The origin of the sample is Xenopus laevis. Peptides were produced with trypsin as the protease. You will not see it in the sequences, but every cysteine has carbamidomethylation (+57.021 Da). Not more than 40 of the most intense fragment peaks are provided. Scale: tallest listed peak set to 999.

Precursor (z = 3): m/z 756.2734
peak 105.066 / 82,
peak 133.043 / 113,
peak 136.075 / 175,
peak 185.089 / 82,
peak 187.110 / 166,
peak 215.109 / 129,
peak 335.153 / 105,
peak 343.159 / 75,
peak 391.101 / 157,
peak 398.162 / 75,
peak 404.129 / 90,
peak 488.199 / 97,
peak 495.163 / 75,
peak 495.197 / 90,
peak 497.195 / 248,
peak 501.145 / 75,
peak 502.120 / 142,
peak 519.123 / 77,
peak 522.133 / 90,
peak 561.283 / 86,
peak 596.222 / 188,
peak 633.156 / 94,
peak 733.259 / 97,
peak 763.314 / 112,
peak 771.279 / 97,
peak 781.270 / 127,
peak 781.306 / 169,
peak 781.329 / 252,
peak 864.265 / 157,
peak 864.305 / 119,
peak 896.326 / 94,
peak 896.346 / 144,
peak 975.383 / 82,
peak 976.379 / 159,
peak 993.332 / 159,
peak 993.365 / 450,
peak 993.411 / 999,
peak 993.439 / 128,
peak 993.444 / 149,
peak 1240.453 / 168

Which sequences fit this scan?
DVQCDDMYSCPDGQTCCR
Estimated probability: 99%

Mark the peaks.
mz,ion
993.365,y8
497.195,y8++
596.222,y4
136.075,imm(Y)
781.306,y6
1240.453,y10
187.110,a2
976.379,y8-NH3
215.109,b2
864.305,b7
133.043,imm(C(cam))
763.314,y6-H2O
335.153,y2
488.199,y8-H2O++
733.259,b6
896.326,y7
404.129,int QCD
522.133,int CDDM
495.197,y3
975.383,y8-H2O
343.159,b3
398.162,int PDGQ

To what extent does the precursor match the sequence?
Calculation gives m/z 756.2691, hence an error of +5.7 ppm.